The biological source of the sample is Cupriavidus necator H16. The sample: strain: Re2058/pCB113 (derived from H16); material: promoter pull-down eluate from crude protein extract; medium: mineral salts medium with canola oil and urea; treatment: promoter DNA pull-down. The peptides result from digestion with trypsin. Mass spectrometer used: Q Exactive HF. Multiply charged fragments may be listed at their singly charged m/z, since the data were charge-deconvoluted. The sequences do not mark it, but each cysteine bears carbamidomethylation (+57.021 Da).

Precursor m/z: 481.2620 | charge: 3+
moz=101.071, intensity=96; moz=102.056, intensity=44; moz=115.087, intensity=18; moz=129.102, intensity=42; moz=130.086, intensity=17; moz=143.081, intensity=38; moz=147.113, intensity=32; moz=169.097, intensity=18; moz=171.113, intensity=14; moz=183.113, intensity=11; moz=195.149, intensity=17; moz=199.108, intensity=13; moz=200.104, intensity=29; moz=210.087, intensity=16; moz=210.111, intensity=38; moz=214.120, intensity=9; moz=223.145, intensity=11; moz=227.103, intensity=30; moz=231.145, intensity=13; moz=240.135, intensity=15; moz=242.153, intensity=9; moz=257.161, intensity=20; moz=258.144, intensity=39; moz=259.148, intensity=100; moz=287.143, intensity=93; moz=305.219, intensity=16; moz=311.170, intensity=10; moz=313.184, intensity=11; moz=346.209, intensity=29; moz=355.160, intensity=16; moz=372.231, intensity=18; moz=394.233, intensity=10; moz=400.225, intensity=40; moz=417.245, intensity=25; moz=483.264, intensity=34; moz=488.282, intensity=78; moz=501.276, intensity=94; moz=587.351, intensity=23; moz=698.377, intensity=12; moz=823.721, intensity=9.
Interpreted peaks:
147.113  y1+
346.209  y3+
417.245  y4+
488.282  y5+
587.351  y6+
287.143  b2+
400.225  b3+
501.276  b4+
129.102  y1-H2O+
130.086  y1-NH3+
257.161  y2-H2O+
258.144  y2-NH3+
698.377  y7-NH3+
483.264  b4-H2O+
259.148  a2+
372.231  a3+
115.087  AA-CO internal
143.081  AA internal
171.113  VA internal
199.108  TP internal
200.104  AQ internal
214.120  AAA internal
227.103  PE internal
313.184  VAAA internal
355.160  PEQ internal
101.071  imm. Q
102.056  imm. E
Candidate: (ac)-MILTPEQVAAAQK [99%]
Molecular formula: C63H108N16O20S; Precursor error: -0.3 ppm; Matched intensity: 84%; Bonds covered: 8 of 12; Protein's organism: Cupriavidus necator; Measured neutral mass: 1440.764 Da; Order not shown by the fragments: M1-I2, P5-Q7, A11-Q12